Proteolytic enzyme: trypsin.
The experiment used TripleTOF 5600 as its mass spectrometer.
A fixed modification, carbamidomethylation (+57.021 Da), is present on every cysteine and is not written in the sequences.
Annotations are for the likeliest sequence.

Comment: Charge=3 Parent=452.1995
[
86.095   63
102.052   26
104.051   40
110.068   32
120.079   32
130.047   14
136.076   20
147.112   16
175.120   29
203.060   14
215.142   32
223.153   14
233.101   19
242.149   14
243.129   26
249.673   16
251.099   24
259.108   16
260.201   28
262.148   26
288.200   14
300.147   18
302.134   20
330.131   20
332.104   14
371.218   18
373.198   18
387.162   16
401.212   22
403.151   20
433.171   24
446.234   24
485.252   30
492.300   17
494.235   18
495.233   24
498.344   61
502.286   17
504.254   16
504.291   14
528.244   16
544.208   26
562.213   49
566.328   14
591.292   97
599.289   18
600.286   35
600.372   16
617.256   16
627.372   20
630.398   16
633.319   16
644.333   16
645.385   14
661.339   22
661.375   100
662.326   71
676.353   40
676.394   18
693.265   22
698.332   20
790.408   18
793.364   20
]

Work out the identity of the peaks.
  147.112 y1
  260.201 y2
  504.254 y4
  591.292 y5
  662.326 y6
  793.364 y7
  433.171 b4
  562.213 b5
  693.265 b6
  371.218 y3-H2O
  644.333 y6-H2O
  544.208 b5-H2O
  302.134 internal TAE
  332.104 internal SDE
  86.095 immonium L/I
  104.051 immonium M

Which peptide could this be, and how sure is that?
* MTAEEMASDELK - almost certain

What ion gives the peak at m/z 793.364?
Peak at m/z 793.364, assigned y7: the last 7 residues (MASDELK), charge 1+.